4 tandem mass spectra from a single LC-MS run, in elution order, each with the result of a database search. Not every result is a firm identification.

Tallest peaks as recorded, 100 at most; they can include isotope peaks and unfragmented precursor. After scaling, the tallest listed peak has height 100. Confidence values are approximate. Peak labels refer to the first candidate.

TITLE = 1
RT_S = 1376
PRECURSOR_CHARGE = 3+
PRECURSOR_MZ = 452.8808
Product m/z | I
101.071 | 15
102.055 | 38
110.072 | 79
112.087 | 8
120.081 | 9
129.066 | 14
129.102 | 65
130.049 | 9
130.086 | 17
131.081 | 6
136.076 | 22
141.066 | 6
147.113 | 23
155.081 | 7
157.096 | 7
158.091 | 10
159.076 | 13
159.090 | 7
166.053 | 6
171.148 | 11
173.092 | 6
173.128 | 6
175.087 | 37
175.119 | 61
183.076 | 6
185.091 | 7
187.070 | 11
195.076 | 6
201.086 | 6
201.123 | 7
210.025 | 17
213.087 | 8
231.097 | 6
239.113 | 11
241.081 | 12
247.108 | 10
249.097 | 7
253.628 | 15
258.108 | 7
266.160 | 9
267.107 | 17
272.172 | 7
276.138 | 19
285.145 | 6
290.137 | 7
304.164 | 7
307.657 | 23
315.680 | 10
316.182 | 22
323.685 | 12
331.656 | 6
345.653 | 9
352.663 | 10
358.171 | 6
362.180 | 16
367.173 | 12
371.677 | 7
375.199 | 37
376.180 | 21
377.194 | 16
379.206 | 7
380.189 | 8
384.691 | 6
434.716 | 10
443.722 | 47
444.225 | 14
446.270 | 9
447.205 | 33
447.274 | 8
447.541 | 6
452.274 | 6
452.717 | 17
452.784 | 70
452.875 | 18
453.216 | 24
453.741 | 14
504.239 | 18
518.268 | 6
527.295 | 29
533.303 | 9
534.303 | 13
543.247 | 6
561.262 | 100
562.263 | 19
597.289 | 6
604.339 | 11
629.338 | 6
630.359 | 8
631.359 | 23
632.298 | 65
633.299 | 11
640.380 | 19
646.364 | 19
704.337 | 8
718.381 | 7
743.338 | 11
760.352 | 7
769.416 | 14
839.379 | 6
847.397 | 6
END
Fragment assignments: {"101.071": "Imm-Q", "102.055": "Imm-E", "110.072": "Imm-H", "112.087": "Imm-R-NH3", "158.091": "y1-NH3", "159.090": "Imm-W", "175.119": "y1", "258.108": "int(AGE)", "266.160": "b2", "290.137": "b4-H2O++", "304.164": "y2", "358.171": "y3-NH3", "371.677": "y7-H2O++", "375.199": "y3", "447.205": "p-NH3+++", "447.541": "p-NH3+++ isotope", "504.239": "y4", "543.247": "y5-H2O", "561.262": "y5", "562.263": "y5 isotope", "632.298": "y6", "633.299": "y6 isotope", "743.338": "y7-NH3", "760.352": "y7"}
Match: HKW(+15.99)EQAGEAER
Est. probability: 0.75
Observed mass: 1355.621 Da

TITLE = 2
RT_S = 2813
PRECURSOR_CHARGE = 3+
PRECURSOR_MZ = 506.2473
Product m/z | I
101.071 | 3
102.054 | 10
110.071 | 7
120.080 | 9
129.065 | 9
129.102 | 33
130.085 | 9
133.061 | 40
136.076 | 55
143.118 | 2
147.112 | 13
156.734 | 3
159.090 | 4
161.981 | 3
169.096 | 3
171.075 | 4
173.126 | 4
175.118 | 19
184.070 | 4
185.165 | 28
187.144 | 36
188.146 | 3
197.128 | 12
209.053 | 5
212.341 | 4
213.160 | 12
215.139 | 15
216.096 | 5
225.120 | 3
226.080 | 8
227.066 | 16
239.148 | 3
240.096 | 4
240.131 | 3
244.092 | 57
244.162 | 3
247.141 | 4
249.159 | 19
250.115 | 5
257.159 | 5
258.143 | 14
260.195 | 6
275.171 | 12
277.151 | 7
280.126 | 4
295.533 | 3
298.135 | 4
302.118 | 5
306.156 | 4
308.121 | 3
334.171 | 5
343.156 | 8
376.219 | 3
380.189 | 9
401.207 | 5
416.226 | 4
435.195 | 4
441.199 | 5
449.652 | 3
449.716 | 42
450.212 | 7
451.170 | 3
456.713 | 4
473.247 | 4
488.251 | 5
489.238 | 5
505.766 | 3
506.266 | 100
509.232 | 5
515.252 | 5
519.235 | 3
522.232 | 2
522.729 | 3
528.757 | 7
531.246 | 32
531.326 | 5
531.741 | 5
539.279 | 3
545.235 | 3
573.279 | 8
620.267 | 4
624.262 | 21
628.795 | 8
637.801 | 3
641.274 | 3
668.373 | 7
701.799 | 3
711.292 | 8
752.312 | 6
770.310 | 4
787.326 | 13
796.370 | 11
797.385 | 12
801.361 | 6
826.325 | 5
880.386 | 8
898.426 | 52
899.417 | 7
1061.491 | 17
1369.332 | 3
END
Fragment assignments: {"101.071": "Imm-Q", "102.054": "Imm-E", "129.102": "y1-H2O", "130.085": "y1-NH3", "136.076": "Imm-Y", "147.112": "y1", "216.096": "a2", "226.080": "b2-H2O", "227.066": "b2-NH3", "244.092": "b2", "257.159": "y2-H2O", "258.143": "y2-NH3", "275.171": "y2", "343.156": "b3", "376.219": "int(VIY)", "380.189": "int(PD(-18.01)GK)", "441.199": "y8-NH3++", "449.716": "y8++", "509.232": "int(PD(-18.01)GKE)", "519.235": "y4", "522.729": "y9-NH3++", "531.246": "y9++", "624.262": "int(PD(-18.01)GKED)", "801.361": "y7", "898.426": "y8", "1061.491": "y9"}
Match: DQVIYPD(-18.01)GKEDQK
Est. probability: 0.75
Other possibilities: DQVIYPDGKED(-18.01)QK, 0.10
These differ only in where the modification sits.
Taxon: Mus musculus; Observed mass: 1515.720 Da

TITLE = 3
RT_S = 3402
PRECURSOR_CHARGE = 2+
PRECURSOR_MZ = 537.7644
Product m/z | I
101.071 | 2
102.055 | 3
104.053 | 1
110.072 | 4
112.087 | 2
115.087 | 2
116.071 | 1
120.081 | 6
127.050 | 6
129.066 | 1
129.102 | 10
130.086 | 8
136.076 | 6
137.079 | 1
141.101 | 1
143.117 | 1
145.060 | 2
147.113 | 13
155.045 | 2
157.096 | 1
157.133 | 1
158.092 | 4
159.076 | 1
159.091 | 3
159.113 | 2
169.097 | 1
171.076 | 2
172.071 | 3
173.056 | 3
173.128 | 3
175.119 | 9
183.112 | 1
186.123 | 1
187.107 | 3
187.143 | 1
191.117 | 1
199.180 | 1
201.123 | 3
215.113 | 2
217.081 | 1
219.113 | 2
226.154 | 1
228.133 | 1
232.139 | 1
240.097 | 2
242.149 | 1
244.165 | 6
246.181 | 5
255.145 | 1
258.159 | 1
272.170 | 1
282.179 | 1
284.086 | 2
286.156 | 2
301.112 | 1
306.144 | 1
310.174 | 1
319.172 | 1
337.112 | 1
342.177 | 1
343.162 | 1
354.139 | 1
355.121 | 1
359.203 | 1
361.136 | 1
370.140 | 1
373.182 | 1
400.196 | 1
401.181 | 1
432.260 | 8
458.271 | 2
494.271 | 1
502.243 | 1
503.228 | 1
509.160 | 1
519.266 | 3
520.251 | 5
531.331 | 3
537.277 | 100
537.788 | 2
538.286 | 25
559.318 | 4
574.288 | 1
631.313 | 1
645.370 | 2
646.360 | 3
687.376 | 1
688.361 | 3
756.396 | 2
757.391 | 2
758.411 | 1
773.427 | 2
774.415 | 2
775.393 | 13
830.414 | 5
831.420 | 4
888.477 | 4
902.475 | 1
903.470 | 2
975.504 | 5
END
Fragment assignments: {"101.071": "Imm-Q", "102.055": "Imm-E", "129.102": "y1-H2O", "130.086": "y1-NH3", "147.113": "y1", "155.045": "b2-NH3", "159.091": "Imm-W", "172.071": "b2", "246.181": "y2", "284.086": "b3-NH3", "301.112": "b3", "343.162": "int(QN(+0.98)V)", "401.181": "int(N(+0.98)VW)", "432.260": "y3", "531.331": "y4", "646.360": "y5", "757.391": "y6-NH3", "774.415": "y6"}
Match: GNEQN(+0.98)VWVK
Est. probability: 0.80
Other possibilities: GNEQ(+0.98)NVWVK, 0.15
These differ only in where the modification sits.
Taxon: Mus musculus; Observed mass: 1073.514 Da

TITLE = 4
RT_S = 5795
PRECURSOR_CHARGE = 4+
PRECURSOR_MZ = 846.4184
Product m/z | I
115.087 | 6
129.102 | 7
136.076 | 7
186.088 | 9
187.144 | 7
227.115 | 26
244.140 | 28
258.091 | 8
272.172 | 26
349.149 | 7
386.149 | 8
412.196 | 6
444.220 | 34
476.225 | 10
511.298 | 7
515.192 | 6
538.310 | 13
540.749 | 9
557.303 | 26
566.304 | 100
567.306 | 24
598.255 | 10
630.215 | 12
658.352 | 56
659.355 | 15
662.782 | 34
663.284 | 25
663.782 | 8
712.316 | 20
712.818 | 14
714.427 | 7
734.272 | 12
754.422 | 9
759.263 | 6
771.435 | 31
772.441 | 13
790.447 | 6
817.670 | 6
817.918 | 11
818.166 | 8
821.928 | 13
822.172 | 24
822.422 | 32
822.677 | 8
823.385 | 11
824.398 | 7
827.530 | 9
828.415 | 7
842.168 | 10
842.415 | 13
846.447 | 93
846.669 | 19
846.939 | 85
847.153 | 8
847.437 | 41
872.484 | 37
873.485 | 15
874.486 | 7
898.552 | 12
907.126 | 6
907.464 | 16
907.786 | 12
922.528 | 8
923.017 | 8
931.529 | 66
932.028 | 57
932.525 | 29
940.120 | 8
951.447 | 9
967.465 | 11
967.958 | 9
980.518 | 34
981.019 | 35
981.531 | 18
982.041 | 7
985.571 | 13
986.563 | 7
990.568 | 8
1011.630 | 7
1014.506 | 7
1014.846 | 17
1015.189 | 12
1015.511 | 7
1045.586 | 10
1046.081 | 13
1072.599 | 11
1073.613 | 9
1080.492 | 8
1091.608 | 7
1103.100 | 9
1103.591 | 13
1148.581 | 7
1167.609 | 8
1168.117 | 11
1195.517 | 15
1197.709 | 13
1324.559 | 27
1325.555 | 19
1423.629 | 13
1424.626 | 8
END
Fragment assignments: {"227.115": "b2-NH3", "244.140": "b2", "258.091": "int(PC(+57.02))", "272.172": "y2", "386.149": "int(QPC(+57.02))", "412.196": "b7++", "444.220": "y4", "476.225": "b8++", "511.298": "int(PERK)", "515.192": "int(PC(+57.02)QE)", "538.310": "a5", "540.749": "b9++", "557.303": "y5", "566.304": "b5", "567.306": "b5 isotope", "598.255": "b10++", "630.215": "int(PC(+57.02)QED)", "658.352": "y6", "659.355": "y6 isotope", "662.782": "b11++", "663.284": "b11++ isotope", "663.782": "b11++ 2nd isotope", "712.316": "b12++", "712.818": "b12++ isotope", "759.263": "int(PC(+57.02)QEDE)", "771.435": "y7", "772.441": "y7 isotope", "821.928": "p-H3PO4++++", "822.172": "p-H3PO4++++ isotope", "822.422": "p-H3PO4++++ 2nd isotope", "822.677": "p-H3PO4++++ 3rd isotope", "823.385": "b7", "842.168": "p-NH3++++", "842.415": "p-NH3++++ isotope", "872.484": "y8", "873.485": "y8 isotope", "874.486": "y8 2nd isotope", "931.529": "y17-H3PO4++", "932.028": "y17-H3PO4++ isotope", "932.525": "y17-H3PO4++ 2nd isotope", "951.447": "b8", "967.465": "b16++", "967.958": "b16++ isotope", "980.518": "y17++", "981.019": "y17++ isotope", "985.571": "y9", "1045.586": "y19-H3PO4++", "1046.081": "y19-H3PO4++ isotope", "1072.599": "y10", "1080.492": "b9", "1103.100": "y20-H3PO4++", "1167.609": "y21-H3PO4++", "1168.117": "y21-H3PO4++ isotope", "1195.517": "b10", "1324.559": "b11", "1325.555": "b11 isotope", "1423.629": "b12", "1424.626": "b12 isotope"}
Match: SRPPQPC(+57.02)QEDEVPERKPS(+79.97)LSLTLTLGDRP
Est. probability: 0.80
Other possibilities: SRPPQPC(+57.02)QEDEVPERKPSLS(+79.97)LTLTLGDRP, 0.10
These differ only in where the modification sits.
Taxon: Mus musculus; Observed mass: 3381.644 Da

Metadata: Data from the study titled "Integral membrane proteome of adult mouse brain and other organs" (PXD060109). The sample was prepared from Mus musculus. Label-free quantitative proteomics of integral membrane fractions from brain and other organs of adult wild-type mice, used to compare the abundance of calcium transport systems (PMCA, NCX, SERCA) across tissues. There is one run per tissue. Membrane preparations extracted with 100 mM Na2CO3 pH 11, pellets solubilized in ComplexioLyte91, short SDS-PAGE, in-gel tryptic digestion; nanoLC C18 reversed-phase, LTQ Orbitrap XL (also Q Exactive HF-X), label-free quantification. Sample details: genotype: wild type; material: intestine; extract: integral membrane fraction (carbonate-extracted); time: adult. The digestion used trypsin.